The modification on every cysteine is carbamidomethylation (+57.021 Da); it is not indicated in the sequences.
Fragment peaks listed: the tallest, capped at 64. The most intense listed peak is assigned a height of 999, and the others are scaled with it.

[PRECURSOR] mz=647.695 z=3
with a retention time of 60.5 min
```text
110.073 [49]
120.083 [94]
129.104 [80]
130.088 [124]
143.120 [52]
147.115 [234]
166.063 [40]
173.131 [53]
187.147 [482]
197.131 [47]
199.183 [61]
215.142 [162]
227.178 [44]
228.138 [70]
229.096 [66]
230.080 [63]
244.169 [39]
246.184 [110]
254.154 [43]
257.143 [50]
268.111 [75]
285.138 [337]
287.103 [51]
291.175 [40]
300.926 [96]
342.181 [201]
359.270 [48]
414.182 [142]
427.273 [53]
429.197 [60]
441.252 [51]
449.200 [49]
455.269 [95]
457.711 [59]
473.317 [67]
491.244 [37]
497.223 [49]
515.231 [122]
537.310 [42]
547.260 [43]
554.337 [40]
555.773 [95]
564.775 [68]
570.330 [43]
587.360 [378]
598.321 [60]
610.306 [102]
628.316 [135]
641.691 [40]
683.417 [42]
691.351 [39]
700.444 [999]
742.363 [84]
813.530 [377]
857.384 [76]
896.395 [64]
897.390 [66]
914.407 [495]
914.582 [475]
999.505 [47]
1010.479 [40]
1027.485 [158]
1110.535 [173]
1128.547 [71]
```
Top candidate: FHETINDGLTILNNLVK
Chance of being right: 70%
Could also be: FHETINDGLTILNNIVK, probability 30%
Leucine and isoleucine cannot be told apart here.
Ions assigned for the leading candidate: 147.115 y1, 246.184 y2, 359.270 y3, 473.317 y4, 587.360 y5, 700.444 y6, 813.530 y7, 914.582 y8, 285.138 b2, 414.182 b3, 515.231 b4, 628.316 b5, 742.363 b6, 857.384 b7, 429.197 b7++, 914.407 b8, 457.711 b8++, 1027.485 b9, 1128.547 b10, 564.775 b10++, 129.104 y1-H2O, 130.088 y1-NH3, 570.330 y5-NH3, 683.417 y6-NH3, 497.223 b4-H2O, 610.306 b5-H2O, 896.395 b8-H2O, 897.390 b8-NH3, 449.200 b8-NH3++, 1010.479 b9-NH3, 1110.535 b10-H2O, 555.773 b10-H2O++, 257.143 a2, 999.505 a9, 641.691 prec-H2O+++, 187.147 internal TI-CO, 197.131 internal TI-H2O, 199.183 internal IL-CO, 215.142 internal TI, 227.178 internal IL, 228.138 internal IN, 229.096 internal NN, 230.080 internal ND, 287.103 internal NDG, 342.181 internal LNN, 441.252 internal NNLV, 455.269 internal ILNN, 110.073 immonium H, 120.083 immonium F

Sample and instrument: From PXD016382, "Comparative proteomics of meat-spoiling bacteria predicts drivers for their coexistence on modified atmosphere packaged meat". For digestion, trypsin was used. For these measurements the instrument was Q Exactive HF-X and fragmentation was done by HCD.